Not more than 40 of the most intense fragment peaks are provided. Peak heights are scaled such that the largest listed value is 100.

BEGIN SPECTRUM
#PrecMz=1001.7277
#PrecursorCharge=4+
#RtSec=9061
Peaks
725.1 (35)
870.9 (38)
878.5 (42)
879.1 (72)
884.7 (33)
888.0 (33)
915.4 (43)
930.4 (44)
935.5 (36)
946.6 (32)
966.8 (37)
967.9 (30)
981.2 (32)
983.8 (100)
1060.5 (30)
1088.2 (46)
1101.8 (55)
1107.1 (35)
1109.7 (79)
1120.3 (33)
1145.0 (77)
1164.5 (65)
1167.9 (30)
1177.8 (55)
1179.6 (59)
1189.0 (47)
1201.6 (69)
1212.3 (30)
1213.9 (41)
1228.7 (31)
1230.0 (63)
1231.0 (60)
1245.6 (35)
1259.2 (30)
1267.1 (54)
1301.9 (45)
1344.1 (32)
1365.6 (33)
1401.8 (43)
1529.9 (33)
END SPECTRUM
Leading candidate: none found
Observed mass: 4002.882 Da

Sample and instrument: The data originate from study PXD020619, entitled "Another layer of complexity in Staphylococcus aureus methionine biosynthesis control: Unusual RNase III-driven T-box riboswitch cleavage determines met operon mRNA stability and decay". Sample organism: Staphylococcus aureus subsp. aureus str. Newman. The enzyme used for digestion was trypsin. Precursor fragmentation: CID. MS2 resolution: low (0.5 m/z tolerance).